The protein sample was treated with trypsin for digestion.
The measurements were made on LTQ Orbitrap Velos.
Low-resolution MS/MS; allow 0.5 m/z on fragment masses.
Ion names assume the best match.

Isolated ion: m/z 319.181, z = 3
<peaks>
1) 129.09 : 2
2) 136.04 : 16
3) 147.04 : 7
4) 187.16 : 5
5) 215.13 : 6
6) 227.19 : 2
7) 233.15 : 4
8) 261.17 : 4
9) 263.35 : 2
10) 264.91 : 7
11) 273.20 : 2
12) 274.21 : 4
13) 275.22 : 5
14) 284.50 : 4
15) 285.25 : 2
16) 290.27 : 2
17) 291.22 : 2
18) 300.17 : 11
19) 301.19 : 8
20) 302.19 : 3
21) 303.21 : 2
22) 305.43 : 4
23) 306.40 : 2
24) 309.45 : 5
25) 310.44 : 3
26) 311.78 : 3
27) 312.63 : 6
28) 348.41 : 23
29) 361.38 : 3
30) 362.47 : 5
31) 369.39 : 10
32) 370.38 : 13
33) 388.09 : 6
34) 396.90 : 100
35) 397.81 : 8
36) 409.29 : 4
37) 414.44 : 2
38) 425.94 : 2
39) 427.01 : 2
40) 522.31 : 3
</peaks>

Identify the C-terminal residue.
Lysine, K.

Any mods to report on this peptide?
The answer is no.

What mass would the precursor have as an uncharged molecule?
A neutral mass of 954.521 Da follows from (m/z − 1.00728) × 3.

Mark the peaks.
147.04 y1 +K; 275.22 y3 +AG; 348.41 y7++; 396.90 y8++ +P; 261.17 b2 +YP; 300.17 b3-H2O; 233.15 a2; 136.04 immonium Y

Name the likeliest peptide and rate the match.
YPGLHLAGK
Conf.: 0.99

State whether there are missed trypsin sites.
None present.

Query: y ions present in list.
y1, y3, y7 and y8.

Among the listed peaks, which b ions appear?
b2.